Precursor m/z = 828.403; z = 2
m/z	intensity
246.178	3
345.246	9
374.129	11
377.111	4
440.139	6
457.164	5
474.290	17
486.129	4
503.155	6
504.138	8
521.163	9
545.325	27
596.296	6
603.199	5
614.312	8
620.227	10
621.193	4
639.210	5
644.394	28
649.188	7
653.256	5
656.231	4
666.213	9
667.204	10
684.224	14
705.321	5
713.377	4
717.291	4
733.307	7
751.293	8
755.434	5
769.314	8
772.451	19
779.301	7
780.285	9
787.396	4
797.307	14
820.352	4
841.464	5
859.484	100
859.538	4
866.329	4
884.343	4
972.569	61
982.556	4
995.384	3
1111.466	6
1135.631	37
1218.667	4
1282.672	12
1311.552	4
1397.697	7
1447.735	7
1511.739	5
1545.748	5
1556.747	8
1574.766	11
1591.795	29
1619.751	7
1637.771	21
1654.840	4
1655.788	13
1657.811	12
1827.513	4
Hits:
#1 GSNDM[+15.9949]YLSQVAEVVK, 99%
Mods: oxidation on M5; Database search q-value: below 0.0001; Protein match: Cystatin-C-like (cst3, A0A8C9YQ11); Position in protein: 49-63
Annotation:
246.178	3	y2
345.246	9	y3
374.129	11	b4
377.111	4	int(NDM[+15.9949])
440.139	6	?
457.164	5	b5-64
474.290	17	y4
486.129	4	?
503.155	6	b5-18
504.138	8	b5-17
521.163	9	b5
545.325	27	y5
596.296	6	?
603.199	5	?
614.312	8	?
620.227	10	b6-64
621.193	4	?
639.210	5	?
644.394	28	y6
649.188	7	?
653.256	5	?
656.231	4	a6
666.213	9	b6-18
667.204	10	b6-17
684.224	14	b6
705.321	5	?
713.377	4	?
717.291	4	?
733.307	7	b7-64
751.293	8	?
755.434	5	y7-17
769.314	8	a7
772.451	19	y7
779.301	7	b7-18
780.285	9	b7-17
787.396	4	?
797.307	14	b7
820.352	4	?
841.464	5	y8-18
859.484	100	y8
859.538	4	?
866.329	4	b8-18
884.343	4	b8
972.569	61	y9
982.556	4	?
995.384	3	b9-17
1111.466	6	b10
1135.631	37	y10
1218.667	4	y11-64
1282.672	12	y11
1311.552	4	b12
1397.697	7	y12
1447.735	7	y13-64
1511.739	5	y13
1545.748	5	?
1556.747	8	?
1574.766	11	?
1591.795	29	?
1619.751	7	?
1637.771	21	?
1654.840	4	?
1655.788	13	parent
1657.811	12	?
1827.513	4	?

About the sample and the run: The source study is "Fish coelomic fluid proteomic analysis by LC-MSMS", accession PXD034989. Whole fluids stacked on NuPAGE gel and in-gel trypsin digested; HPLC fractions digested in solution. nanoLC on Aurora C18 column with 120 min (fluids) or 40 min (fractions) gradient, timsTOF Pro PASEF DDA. Proteins were subjected to digestion with trypsin. Data were collected on timsTOF Pro.